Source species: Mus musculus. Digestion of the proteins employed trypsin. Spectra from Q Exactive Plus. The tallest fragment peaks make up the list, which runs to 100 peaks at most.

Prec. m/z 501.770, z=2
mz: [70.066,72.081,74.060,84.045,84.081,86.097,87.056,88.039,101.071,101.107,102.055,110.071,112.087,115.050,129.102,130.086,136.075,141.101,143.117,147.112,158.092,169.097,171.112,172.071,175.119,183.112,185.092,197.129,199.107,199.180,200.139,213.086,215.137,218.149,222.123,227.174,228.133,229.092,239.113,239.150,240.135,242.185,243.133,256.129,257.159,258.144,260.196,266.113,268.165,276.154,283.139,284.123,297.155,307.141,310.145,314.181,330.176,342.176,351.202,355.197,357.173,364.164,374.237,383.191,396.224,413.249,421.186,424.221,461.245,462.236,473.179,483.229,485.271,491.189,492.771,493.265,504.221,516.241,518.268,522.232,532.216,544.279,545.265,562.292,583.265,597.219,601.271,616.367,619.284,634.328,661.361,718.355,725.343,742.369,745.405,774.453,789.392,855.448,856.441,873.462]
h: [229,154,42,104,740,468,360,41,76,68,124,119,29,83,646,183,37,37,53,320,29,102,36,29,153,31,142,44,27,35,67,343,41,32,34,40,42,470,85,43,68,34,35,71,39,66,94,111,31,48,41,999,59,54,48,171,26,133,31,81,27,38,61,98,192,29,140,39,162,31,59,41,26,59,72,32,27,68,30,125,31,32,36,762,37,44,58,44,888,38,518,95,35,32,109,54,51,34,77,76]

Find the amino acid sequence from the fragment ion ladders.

Precursor neutral mass is 1001.525 Da (m/z 501.770, charge state 2+).

From a start of water plus a proton (19.018), the y ions read from the C-terminal end:
y1 175.119: +156.101 = R
y? 461.245: +286.126 = residues not identified by this step
y? 562.292: +101.047 = T
y? 661.361: +99.069 = V
End of the y ladder to MH+: 341.17 = residues not identified by this step

b ions read from the N-terminal end; the starting point is a proton (1.007):
b? 115.050: +114.043 = a mass that would fit N, or G + G
b? 229.092: +114.042 = N
b? 342.176: +113.084 = L/I

The steps fix [gap 114.043]NLVT[gap 286.126]R, where a mass stands for residues that they leave open. L = Leu or Ile.

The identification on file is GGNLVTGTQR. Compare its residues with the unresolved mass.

114.043: GG, 114.043 by calculation
286.126: GTQ, 286.128 by calculation
Total: 1001.525 Da calculated, 1001.525 Da from the precursor.

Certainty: 0.99
Ion assignments: {"y1+": 175.119, "y4+": 461.245, "y5+": 562.292, "y6+": 661.361, "b2+": 115.050, "b3+": 229.092, "b4+": 342.176, "y1-NH3+": 158.092, "y5-H2O+": 544.279, "y5-NH3+": 545.265, "b5-NH3+": 424.221, "a2+": 87.056, "a4+": 314.181, "internal VTG-H2O": 240.135, "internal VTG": 258.144, "imm V": 72.081, "imm T": 74.060, "imm Q-NH3": 84.045, "imm L/I": 86.097, "imm Q": 101.071, "imm R-NH3": 112.087}
Likely also present: DPAVPTGGC[+57.0215]K (2+, m/z 501.24): y1+ 147.112, b2+ 213.086, b3+ 284.123, y2+ 307.141, y3+ 364.164, b4+ 383.191, y4+ 421.186, y5+ 522.232, y6+ 619.284, y7+ 718.355, y8+ 789.392